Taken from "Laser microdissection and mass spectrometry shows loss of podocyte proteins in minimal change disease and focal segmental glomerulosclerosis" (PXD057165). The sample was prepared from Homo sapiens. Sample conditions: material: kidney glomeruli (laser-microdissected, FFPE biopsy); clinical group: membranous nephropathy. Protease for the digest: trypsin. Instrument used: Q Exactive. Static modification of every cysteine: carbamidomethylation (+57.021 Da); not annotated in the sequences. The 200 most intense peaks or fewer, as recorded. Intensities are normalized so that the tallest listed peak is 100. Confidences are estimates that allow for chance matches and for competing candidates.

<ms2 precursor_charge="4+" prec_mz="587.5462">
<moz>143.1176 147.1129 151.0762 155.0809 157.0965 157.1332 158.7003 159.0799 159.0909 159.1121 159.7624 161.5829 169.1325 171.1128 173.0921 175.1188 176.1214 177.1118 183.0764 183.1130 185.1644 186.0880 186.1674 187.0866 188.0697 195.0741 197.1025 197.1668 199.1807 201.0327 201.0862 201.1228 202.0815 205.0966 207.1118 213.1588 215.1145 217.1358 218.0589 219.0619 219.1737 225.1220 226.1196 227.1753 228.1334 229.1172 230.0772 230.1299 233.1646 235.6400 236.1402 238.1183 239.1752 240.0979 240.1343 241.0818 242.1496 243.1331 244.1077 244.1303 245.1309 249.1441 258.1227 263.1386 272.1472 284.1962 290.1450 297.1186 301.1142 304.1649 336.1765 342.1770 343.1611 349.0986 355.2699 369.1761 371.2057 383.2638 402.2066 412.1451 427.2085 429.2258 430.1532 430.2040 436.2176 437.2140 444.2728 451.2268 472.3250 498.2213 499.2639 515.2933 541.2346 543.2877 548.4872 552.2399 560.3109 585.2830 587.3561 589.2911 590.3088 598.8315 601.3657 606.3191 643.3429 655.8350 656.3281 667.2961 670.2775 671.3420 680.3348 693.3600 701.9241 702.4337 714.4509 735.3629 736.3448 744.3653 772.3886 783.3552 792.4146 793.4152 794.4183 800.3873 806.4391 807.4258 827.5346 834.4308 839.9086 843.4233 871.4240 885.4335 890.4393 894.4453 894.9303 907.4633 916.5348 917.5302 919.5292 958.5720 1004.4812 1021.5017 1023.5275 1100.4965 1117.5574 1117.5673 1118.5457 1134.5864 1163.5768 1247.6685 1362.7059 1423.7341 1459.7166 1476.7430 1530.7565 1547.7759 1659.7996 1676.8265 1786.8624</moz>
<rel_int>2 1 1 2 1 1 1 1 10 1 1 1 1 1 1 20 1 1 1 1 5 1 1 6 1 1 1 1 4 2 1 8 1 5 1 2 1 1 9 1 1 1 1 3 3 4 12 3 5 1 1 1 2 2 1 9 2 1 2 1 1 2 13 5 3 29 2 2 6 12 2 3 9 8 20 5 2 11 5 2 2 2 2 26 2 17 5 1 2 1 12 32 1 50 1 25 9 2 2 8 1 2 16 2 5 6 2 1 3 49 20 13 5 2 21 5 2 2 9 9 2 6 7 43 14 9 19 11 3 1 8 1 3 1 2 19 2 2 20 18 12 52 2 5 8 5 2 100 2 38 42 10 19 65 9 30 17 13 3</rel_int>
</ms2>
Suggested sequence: GRDTLQEANDILNNLKDFDR (confident)
Modifications: none
Explained intensity: 64%
Bond coverage: 16 of 19
Observed mass: 2346.156 Da
Order taken from the database: G1-T4
Explained peaks: 175.12 is y1 | 290.15 is y2 | 437.21 is y3 | 552.24 is y4 | 680.33 is y5 | 793.42 is y6 | 907.46 is y7 | 1021.50 is y8 | 1134.59 is y9 | 1247.67 is y10 | 1362.71 is y11 | 1476.74 is y12 | 1547.78 is y13 | 1676.83 is y14 | 430.20 is b4 | 543.29 is b5 | 272.15 is b5++ | 671.34 is b6 | 336.18 is b6++ | 800.39 is b7 | 871.42 is b8 | 436.22 is b8++ | 1100.50 is b10 | 890.44 is y7-NH3 | 1004.48 is y8-NH3 | 1117.57 is y9-NH3 | 1459.72 is y12-NH3 | 1530.76 is y13-NH3 | 1659.80 is y14-NH3 | 1786.86 is y15-H2O | 197.10 is b2-NH3 | 263.14 is b5-H2O++ | 783.36 is b7-NH3 | 427.21 is b8-H2O++ | 402.21 is a4 | 515.29 is a5 | 772.39 is a7 | 173.09 is int(EA-CO) | 183.08 is int(EA-H2O) | 186.09 is int(AN) | 199.18 is int(IL-CO) | 201.09 is int(EA) | 201.12 is int(DI-CO) | 202.08 is int(ND-CO) | 227.18 is int(IL) | 228.13 is int(LN) | 229.12 is int(DI) | 230.08 is int(ND) | 242.15 is int(LQ) | 244.13 is int(KD) | 301.11 is int(AND) | 342.18 is int(LNN) | 343.16 is int(NDI) | 430.15 is int(EAND) | 176.12 is y1 13C